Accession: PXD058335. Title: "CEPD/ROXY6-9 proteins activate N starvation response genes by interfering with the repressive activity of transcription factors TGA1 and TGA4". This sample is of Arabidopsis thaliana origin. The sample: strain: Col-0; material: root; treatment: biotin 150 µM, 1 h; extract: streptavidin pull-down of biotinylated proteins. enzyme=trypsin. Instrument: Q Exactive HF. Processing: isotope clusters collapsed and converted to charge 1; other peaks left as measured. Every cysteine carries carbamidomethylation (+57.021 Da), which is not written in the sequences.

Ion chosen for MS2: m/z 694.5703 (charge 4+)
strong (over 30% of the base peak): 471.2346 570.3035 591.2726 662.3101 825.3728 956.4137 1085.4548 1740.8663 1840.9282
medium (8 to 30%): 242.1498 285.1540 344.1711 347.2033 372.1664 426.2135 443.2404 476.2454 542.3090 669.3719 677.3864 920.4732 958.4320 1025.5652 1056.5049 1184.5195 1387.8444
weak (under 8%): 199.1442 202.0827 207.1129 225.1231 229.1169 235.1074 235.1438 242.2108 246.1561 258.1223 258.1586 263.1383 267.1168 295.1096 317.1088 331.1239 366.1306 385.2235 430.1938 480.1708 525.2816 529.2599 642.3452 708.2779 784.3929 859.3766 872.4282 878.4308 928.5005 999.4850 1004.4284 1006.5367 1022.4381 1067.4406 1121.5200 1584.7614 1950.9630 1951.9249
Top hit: GGAWVVVDSQINSDYVEMYADETAR
Estimated confidence: 0.99
Next best: none
Modifications: none
Elemental formula: C120H179N31O43S
Calculated mass: 2774.2494 Da
Intensity explained: 72%
Bonds covered: 15 of 24
Neutral mass: 2774.252 Da
Order not shown by the fragments: G1-W4, S9-Q10, I11-Y15, A24-R25
Explained peaks:
ion	m/z
y2 +AR	246.16
y3 +T	347.20
y4 +E	476.25
y5 +D	591.27
y6 +A	662.31
y7 +Y	825.37
y8 +M	956.41
y9 +E	1085.45
y10 +V	1184.52
b4	372.17
b5 +V	471.23
b6 +V	570.30
b7 +V	669.37
b8 +D	784.39
b10 +SQ	999.49
y9-18	1067.44
a4	344.17
a5	443.24
a6	542.31
VV internal	199.14
NS internal	202.08
YA-28 internal	207.11
VE internal	229.12
YA internal	235.11
YV-28 internal	235.14
QI internal	242.15
AW internal	258.12
YV internal	263.14
MY-28 internal	267.12
MY internal	295.11
NSD internal	317.11
DSQ internal	331.12
SDY internal	366.13
WVV internal	385.22
VDSQ internal	430.19
NSDY internal	480.17